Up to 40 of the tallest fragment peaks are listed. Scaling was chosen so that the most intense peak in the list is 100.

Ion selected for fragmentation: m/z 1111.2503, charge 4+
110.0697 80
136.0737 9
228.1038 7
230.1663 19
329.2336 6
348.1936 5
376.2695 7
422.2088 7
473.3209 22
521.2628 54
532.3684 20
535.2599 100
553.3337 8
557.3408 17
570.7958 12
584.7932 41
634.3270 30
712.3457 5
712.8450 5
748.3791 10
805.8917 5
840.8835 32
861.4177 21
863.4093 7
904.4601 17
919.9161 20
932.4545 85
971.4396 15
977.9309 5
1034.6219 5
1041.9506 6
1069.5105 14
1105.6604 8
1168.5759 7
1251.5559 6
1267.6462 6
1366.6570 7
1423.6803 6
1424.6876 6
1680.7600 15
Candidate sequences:
#1 (tmt)-VIDC(cam)SGAHVVLDDDTDVGYVEDGTPC(cam)GPSMMC(cam)LDRK(tmt) (confidence 99%)
Theoretical neutral mass: 4441.0410 Da
Error: -15.5 ppm
Neutral mass: 4440.972 Da
Order taken from the database: I2-D3, C4-G6, L11-D12, T15-D16, V17-V20, E21-D22, G23-T24, P25-C26, P28-D34
Labelled peaks: 535.2599 = b8++, 932.4545 = b7, 110.0697 = Imm-H, 584.7932 = b9++, 840.8835 = y12++, 634.3270 = b10++, 861.4177 = b6, 919.9161 = y14++, 532.3684 = y2, 230.1663 = intact tag, 557.3408 = b3, 904.4601 = a7, 1680.7600 = y12, 971.4396 = b16++, 1069.5105 = b8, 748.3791 = b12++, 136.0737 = Imm-Y, 863.4093 = b14++, 1168.5759 = b9, 376.2695 = y1, 1366.6570 = y9, 1041.9506 = y16++, 1267.6462 = b10, 1424.6876 = y10 13C, 329.2336 = b1, 1423.6803 = y10, 712.8450 = y10++ 13C, 805.8917 = b13++, 712.3457 = y10++

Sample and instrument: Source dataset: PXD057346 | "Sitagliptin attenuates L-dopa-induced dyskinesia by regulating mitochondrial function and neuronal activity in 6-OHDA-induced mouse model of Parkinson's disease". Organism of origin: Mus musculus. Sample conditions: run type: fraction series; material: striatum; mixed conditions: vehicle + L-dopa and sitagliptin + L-dopa; fraction: fraction 11. Digestion was done with trypsin. Acquired on Orbitrap Exploris 240 with HCD.